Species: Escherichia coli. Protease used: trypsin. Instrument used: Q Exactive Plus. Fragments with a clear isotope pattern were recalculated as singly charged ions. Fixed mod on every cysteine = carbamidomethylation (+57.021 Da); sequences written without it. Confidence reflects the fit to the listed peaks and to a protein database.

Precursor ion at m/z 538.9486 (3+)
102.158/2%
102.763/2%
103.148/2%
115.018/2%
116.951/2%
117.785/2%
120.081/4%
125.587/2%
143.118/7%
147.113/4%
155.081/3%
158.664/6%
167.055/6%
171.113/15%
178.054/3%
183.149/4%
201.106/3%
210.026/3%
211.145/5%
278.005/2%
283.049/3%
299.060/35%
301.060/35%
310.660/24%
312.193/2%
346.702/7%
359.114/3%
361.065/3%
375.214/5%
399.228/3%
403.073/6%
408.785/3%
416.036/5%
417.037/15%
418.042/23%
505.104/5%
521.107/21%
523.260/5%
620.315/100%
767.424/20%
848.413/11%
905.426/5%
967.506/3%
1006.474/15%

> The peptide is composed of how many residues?
15 residues.

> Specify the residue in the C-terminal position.
Residue: arginine (R).

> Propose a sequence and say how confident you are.
VALDPLTGPMPYQGR (confidence 0.99)

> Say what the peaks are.
  143.118 a2
  155.081 int. GP
  171.113 b2
  183.149 int. PL-28
  211.145 int. PL
  310.660 y5(2+)
  312.193 int. PLT
  399.228 b4
  523.260 y4
  620.315 y5
  767.424 b8
  848.413 y7
  905.426 y8
  1006.474 y9

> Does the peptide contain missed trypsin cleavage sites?
No missed cleavages.

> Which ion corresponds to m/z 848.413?
m/z 848.413 is y7: the last 7 residues (PMPYQGR), charge 1+.

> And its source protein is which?
Succinate--CoA ligase [ADP-forming] subunit beta (sucC, P0A838), residues 147 to 161.